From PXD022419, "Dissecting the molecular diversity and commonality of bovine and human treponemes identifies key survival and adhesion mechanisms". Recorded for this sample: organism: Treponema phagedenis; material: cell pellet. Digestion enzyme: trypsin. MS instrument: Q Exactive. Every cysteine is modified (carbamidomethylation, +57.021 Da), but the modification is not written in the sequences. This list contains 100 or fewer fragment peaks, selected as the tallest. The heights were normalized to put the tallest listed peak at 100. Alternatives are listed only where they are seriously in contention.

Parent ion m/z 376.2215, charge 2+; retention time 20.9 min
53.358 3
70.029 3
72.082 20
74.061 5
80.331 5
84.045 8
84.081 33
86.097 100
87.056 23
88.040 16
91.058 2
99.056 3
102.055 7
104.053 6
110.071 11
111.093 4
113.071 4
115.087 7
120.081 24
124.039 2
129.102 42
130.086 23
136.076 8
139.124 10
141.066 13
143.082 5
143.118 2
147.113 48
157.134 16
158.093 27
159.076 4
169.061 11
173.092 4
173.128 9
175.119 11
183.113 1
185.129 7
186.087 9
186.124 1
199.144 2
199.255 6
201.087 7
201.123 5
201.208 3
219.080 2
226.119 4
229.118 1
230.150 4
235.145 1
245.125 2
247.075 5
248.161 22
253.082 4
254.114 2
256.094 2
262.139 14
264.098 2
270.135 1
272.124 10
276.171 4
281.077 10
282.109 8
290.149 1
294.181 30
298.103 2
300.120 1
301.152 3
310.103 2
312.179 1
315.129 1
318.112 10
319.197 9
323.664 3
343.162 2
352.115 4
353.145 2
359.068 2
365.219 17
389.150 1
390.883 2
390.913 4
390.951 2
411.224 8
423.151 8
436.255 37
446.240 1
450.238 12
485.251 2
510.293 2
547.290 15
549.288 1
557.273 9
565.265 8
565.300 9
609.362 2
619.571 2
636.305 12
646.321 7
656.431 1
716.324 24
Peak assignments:
147.113	y1
248.161	y2
411.224	y3
510.293	y4
609.362	y5
143.082	b2
129.102	y1-H2O
130.086	y1-NH3
230.150	y2-H2O
115.087	a2
72.082	imm. V
74.061	imm. T
84.081	imm. K-NH3
136.076	imm. Y
Top candidate: AAVVYTK
Est. probability: 98%
Alternatives: none close
Modified residues: none
Molecular formula: C35H58N8O10
Calculated monoisotopic mass: 750.4276 Da
Precursor mass error: +1.1 ppm
Source protein: Bacterial extracellular solute-binding protein, family 7 (FUT82_13075, A0A0B7GRG4)
Location: 310-316
Precursor neutral mass: 750.428 Da
Further peaks fit a co-eluting peptide: NAEAAFK [z=2] - b2 186.087, y2 294.181, b3 315.129, y3 365.219, y4 436.255, y5 565.300